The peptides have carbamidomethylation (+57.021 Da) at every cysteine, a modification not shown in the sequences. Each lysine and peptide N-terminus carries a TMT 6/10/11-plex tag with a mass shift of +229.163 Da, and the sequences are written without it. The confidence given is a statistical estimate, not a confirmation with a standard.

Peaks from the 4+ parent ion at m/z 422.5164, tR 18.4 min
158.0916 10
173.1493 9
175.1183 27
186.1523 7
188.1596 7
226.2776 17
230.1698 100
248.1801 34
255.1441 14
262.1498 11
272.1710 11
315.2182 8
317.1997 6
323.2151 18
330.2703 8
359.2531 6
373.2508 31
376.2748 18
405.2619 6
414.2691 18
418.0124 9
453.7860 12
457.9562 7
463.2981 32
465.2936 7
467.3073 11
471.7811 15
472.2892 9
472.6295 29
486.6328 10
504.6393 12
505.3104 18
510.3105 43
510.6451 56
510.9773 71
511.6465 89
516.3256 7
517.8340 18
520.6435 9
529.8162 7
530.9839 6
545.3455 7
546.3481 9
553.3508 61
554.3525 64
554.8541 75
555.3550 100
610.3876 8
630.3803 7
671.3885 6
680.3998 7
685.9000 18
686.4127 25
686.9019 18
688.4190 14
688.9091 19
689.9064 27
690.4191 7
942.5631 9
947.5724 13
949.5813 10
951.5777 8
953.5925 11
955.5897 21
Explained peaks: 175.1183 y1 +R, 272.1710 y2 +P, 315.2182 y3++ +K, 942.5631 y6 +PSE, 471.7811 y6++, 317.1997 b1 +S, 373.2508 b3++ +AK, 465.2936 b5++ +PS, 529.8162 b6++ +E, 472.6295 b7+++ +K, 158.0916 y1-NH3, 255.1441 y2-NH3, 418.0124 p-H2O++++, 230.1698 intact tag
Proposed sequence: SAKPSEKPR
Assignment confidence: very likely
Modified residues: only the fixed ones
Elemental formula: C66[13C]12H134N17[15N]3O20
Calculated mass: 1686.0397 Da
Mass error: -1.9 ppm
Explained intensity: 20%
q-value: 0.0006
Source protein: Histone deacetylase 7 (HDAC7, Q8WUI4)
Protein positions: 391-399
Taxon: Homo sapiens
Measured neutral mass: 1686.036 Da

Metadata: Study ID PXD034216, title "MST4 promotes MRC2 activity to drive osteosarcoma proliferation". The material is from Homo sapiens. Sample details: strain: SaOS-2; material: osteosarcoma cells; tmt mix: MST4 overexpression and empty vector control, three replicates each. The peptides result from digestion with trypsin. Acquired on Orbitrap Fusion with HCD.